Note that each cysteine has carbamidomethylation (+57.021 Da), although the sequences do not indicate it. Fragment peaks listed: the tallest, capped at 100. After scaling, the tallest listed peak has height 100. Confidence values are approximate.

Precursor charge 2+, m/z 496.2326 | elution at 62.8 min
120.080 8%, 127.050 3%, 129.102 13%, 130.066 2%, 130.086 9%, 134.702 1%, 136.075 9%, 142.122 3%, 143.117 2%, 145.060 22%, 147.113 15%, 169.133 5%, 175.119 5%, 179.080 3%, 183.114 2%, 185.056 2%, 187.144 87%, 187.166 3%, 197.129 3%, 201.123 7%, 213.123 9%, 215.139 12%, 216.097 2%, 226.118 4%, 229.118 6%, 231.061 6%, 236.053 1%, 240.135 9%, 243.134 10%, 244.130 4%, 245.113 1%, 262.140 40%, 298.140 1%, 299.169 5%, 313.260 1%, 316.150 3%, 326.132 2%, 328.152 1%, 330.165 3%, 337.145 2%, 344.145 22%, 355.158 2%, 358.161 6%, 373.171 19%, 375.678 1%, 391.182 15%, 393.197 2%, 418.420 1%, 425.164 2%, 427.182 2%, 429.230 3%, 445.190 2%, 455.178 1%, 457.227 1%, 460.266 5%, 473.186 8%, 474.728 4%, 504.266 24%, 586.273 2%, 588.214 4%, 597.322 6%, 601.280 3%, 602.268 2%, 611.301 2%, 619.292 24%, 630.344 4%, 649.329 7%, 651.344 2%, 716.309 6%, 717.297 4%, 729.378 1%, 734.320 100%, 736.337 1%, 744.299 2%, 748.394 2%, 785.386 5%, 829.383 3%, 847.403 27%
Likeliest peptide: (carb)-TIDDLEDK
Posterior probability: 90%
Next best: nothing close
PTMs: carbamylation on the N-terminus
Elemental formula: C40H66N10O19
Mass error: +0.1 ppm
Explained intensity: 64%
Bond coverage: 7 of 7
Protein match: Isoform 2 of Tropomyosin alpha-3 chain (TPM3, P06753-2)
Organism: Homo sapiens
Annotation: y(1) = 147.113, y(2) = 262.140, y(3) = 391.182, y(4) = 504.266, y(5) = 619.292, y(6) = 734.320, y(7) = 847.403, b(1) = 145.060, b(3) = 373.171, b(5) = 601.280, y(1)-H2O = 129.102, y(1)-NH3 = 130.086, y(2)-H2O = 244.130, y(2)-NH3 = 245.113, y(5)-NH3 = 602.268, y(6)-H2O = 716.309, y(6)-NH3 = 717.297, b(2)-H2O = 240.135, b(3)-H2O = 355.158, internal-ID-CO = 201.123, internal-LE-CO = 215.139, internal-ID = 229.118, internal-DD = 231.061, internal-LE = 243.134, internal-IDD = 344.145, internal-DLE = 358.161, internal-IDDL = 457.227, internal-DDLE = 473.186

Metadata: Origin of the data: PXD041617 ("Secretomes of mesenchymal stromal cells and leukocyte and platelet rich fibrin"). The origin of the sample is Homo sapiens. Conditions of this sample: material: L-PRF conditioned medium; extract: conditioned medium, 3 kDa ultrafiltration. Cleavage enzyme: trypsin. Spectra from LTQ Orbitrap Elite, fragmentation method HCD.